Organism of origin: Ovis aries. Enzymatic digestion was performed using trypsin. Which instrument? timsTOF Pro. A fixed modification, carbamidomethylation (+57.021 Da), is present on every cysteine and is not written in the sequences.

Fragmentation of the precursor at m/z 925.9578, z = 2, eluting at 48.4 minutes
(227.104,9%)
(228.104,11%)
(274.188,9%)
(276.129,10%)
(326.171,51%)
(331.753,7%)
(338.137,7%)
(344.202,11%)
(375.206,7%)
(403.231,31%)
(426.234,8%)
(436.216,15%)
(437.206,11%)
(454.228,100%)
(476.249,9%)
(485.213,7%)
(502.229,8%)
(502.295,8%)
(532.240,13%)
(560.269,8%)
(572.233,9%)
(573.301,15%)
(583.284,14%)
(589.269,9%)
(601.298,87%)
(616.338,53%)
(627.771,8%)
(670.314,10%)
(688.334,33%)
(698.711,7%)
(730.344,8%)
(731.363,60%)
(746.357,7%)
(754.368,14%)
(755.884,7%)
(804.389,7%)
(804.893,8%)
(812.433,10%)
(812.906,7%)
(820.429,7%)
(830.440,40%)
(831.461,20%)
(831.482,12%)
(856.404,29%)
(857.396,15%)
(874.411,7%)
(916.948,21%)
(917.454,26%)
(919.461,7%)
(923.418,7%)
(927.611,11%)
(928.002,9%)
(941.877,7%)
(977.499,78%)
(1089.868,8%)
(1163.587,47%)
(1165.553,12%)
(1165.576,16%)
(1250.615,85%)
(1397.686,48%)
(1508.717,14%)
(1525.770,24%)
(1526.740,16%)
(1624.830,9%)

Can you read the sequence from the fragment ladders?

With a charge of 2+, the precursor at m/z 925.9578 amounts to 1849.901 Da as a neutral molecule.

y series from the C-terminal end, starting value H2O + H+ (19.018):
y2 274.188: +255.170 = possibly R + V
y3 403.231: +129.043 = E
y4 502.295: +99.064 = V
y5 616.338: +114.043 = N
y6 731.363: +115.025 = D
y7 830.440: +99.077 = V
y8 977.499: +147.059 = F
y9 1163.587: +186.088 = W
y10 1250.615: +87.028 = S
y11 1397.686: +147.071 = F
y13 1624.830: +227.144 = possibly A + R, or K + V, or L/I + N, or Q + V
MH+ minus the last y ion: 226.08 = possibly E + P

b series, read from the N-terminus, beginning at a proton (1.007):
b2 227.104: +226.097 = possibly E + P
b3 326.171: +99.067 = V
b4 454.228: +128.057 = Q
b5 601.298: +147.070 = F
b6 688.334: +87.036 = S
b7 874.411: +186.077 = W

These singly charged ions give only part of the sequence: (226.097 Da)VQFSWFVDNVE(255.170 Da).

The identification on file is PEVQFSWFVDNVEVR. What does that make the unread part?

226.097 Da is PE, whose residues add up to 226.095.
255.170 Da is VR, whose residues add up to 255.170.
Calculated mass 1849.900 Da; observed 1849.901 Da.

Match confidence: very strong, 99%
What each peak is: 227.104 -> b2, 274.188 -> y2, 326.171 -> b3, 375.206 -> int. VQF, 403.231 -> y3, 426.234 -> a4, 436.216 -> b4-H2O, 437.206 -> b4-NH3, 454.228 -> b4, 502.295 -> y4, 573.301 -> y9-H2O^2+, 583.284 -> b5-H2O, 601.298 -> b5, 616.338 -> y5, 670.314 -> b6-H2O, 688.334 -> b6, 731.363 -> y6, 754.368 -> y12-H2O^2+, 804.389 -> y13-NH3^2+, 804.893 -> y13-NH3^2+ isotope, 812.433 -> y7-H2O, 812.906 -> y13^2+, 830.440 -> y7, 856.404 -> b7-H2O, 857.396 -> b7-NH3, 874.411 -> b7, 916.948 -> prec-H2O^2+, 917.454 -> prec-NH3^2+, 977.499 -> y8, 1163.587 -> y9, 1250.615 -> y10, 1397.686 -> y11, 1508.717 -> y12-NH3, 1525.770 -> y12, 1624.830 -> y13